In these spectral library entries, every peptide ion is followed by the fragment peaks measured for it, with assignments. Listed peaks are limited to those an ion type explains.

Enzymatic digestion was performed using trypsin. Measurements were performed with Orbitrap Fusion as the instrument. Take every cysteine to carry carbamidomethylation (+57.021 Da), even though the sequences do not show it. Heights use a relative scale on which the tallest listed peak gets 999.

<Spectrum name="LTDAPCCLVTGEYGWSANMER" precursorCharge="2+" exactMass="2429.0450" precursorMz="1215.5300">
<x>175.118 230.094 258.089 288.117 304.159 312.153 330.164 401.202 418.121 435.201 531.205 549.242 602.261 620.284 630.273 707.310 893.389 931.393 950.417 1015.427 1015.928 1113.480 1242.534 1299.543 1400.584 1499.652 1612.741 1772.772 1773.764 1932.815 2029.870</x>
<h>212 47 282 57 59 145 233 62 337 53 337 143 78 65 296 382 67 51 346 135 264 388 70 726 999 525 170 78 132 65 269</h>
<annotation>"y1" "int. PC-CO" "int. PC" "int. TDA" "y2" "b3-H2O" "b3" "b4" "int. PCC" "y3" "int. PCCL" "y4" "y5-H2O" "y5" "int. PCCLV" "y6" "y7" "b8" "y8" "y17^2+" "y17^2+ 13C" "y9" "y10" "y11" "y12" "y13" "y14" "y15" "y15 13C" "y16" "y17"</annotation>
</Spectrum>
Reliability: 99%